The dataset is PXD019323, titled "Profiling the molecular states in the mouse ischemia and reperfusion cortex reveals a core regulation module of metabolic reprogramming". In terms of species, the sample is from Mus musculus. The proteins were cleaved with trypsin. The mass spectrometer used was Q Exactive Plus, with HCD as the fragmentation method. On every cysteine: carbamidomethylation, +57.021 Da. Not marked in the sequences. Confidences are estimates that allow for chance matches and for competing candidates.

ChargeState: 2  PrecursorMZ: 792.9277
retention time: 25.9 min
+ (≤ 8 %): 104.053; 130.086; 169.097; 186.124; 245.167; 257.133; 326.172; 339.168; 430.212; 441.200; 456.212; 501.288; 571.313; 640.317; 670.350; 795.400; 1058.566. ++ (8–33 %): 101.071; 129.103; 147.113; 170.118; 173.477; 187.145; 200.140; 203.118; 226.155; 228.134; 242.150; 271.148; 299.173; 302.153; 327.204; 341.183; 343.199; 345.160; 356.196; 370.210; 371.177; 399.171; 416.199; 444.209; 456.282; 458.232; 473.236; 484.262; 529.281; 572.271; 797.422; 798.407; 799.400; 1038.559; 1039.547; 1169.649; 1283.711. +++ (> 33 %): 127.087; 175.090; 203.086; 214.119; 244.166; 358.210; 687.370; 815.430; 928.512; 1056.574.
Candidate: AMVNLQIQK(+86.04)DNPK (high)
Calculated monoisotopic mass: 1583.8341 Da | Share of listed intensity explained: 82% | Bonds covered: 11 of 12 | Species: Mus musculus | Neutral mass: 1583.841 Da
Identified fragments: 101.071 [imm(Q)], 104.053 [imm(M)], 129.103 [y_1-H2O], 130.086 [y_1-NH3], 147.113 [y_1], 175.090 [a_2], 186.124 [int VN-CO], 200.140 [int NL-CO], 203.086 [b_2], 214.119 [int VN], 226.155 [y_2-H2O], 228.134 [int NL], 242.150 [int LQ], 244.166 [y_2], 302.153 [b_3], 327.204 [int VNL], 341.183 [y_3-NH3], 343.199 [int QK(+86.04)], 345.160 [int MVN], 356.196 [int NLQ], 358.210 [y_3], 370.210 [int QIQ], 399.171 [b_4-NH3], 416.199 [b_4], 444.209 [int K(+86.04)DN], 456.212 [y_4-NH3], 456.282 [int IQK(+86.04)], 473.236 [y_4], 501.288 [a_5], 529.281 [b_5], 571.313 [int IQK(+86.04)D], 572.271 [int QK(+86.04)DN], 640.317 [b_6-NH3], 670.350 [y_5-NH3], 687.370 [y_5], 797.422 [y_6-H2O], 798.407 [y_6-NH3], 815.430 [y_6], 928.512 [y_7], 1038.559 [y_8-H2O], 1039.547 [y_8-NH3], 1056.574 [y_8], 1169.649 [y_9], 1283.711 [y_10]